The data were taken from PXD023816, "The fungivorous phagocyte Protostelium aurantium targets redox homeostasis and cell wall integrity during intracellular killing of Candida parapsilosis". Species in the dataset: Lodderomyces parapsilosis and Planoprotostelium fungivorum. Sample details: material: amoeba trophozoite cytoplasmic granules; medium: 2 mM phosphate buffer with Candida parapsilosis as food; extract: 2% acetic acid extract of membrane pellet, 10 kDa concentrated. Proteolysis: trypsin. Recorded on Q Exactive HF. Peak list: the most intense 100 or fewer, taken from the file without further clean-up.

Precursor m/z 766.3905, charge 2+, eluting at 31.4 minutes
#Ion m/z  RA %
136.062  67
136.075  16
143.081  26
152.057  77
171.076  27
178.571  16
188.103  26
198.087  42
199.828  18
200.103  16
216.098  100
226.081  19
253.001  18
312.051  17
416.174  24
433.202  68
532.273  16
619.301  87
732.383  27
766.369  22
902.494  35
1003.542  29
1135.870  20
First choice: NTAQNTGLISVNGDK
Probability correct: 99%
Other contenders: none close
Mods: none
Chemical formula: C62H106N20O25
Monoisotopic mass: 1530.7638 Da
Mass error: +1.7 ppm
Intensity explained: 58%
Bond coverage: 7 of 14
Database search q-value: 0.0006
Measured neutral mass: 1530.766 Da
Fragment matches: 188.103 a2; 198.087 b2-H2O; 200.103 int(AQ); 216.098 b2; 416.174 y4-NH3; 433.202 y4; 532.273 y5; 619.301 y6; 732.383 y7; 902.494 y9; 1003.542 y10